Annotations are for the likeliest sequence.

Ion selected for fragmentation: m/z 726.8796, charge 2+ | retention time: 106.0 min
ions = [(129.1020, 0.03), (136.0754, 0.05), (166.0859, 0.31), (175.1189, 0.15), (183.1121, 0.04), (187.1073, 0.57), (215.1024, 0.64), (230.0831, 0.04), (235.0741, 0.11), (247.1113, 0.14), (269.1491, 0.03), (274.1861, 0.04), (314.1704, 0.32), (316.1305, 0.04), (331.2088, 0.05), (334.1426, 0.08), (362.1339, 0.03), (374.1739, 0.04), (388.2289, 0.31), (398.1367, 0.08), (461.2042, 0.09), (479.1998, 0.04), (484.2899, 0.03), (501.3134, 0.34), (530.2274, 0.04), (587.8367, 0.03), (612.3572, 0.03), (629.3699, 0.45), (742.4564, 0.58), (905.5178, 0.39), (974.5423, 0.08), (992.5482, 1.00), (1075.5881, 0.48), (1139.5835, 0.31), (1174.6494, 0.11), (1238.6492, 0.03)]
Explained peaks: 175.1189 -> y1 +R; 274.1861 -> y2 +V; 331.2088 -> y3 +G; 388.2289 -> y4 +G; 501.3134 -> y5 +L; 629.3699 -> y6 +Q; 742.4564 -> y7 +L; 905.5178 -> y8 +Y; 992.5482 -> y9 +S; 1139.5835 -> y10 +M[Oxidation]; 1238.6492 -> y11 +V; 215.1024 -> b2 +DV; 314.1704 -> b3 +V; 461.2042 -> b4 +M[Oxidation]; 484.2899 -> y5-NH3; 974.5423 -> y9-H2O; 1075.5881 -> y10-CH4SO; 1174.6494 -> y11-CH4SO; 530.2274 -> b5-H2O; 187.1073 -> a2; 235.0741 -> int M[Oxidation]S; 247.1113 -> int VM[Oxidation]; 316.1305 -> int VM[Oxidation]S-H2O; 334.1426 -> int VM[Oxidation]S; 398.1367 -> int M[Oxidation]SY; 136.0754 -> imm(Y)
Best candidate: DVVM[Oxidation]SYLQLGGVR
P(correct): 99%
Modified residues: oxidation on M4 | Calculated mass: 1451.7443 Da | Precursor error: +0.3 ppm | Matched intensity: 91% | Cleavages seen: 11 of 12 | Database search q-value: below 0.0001 | Protein: Xaa-Pro dipeptidase (CHLRE_07g342920v5, A0A2K3DKJ4) | Organism: Chlamydomonas reinhardtii

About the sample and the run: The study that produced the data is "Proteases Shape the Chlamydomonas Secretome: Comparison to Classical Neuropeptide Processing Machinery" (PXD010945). The sample was obtained from Chlamydomonas reinhardtii. Experimental condition: material: soluble secretome of mating gametes; extract: SDS-PAGE gel slice, tryptic digest. The protease here was trypsin. Spectra from Orbitrap Fusion.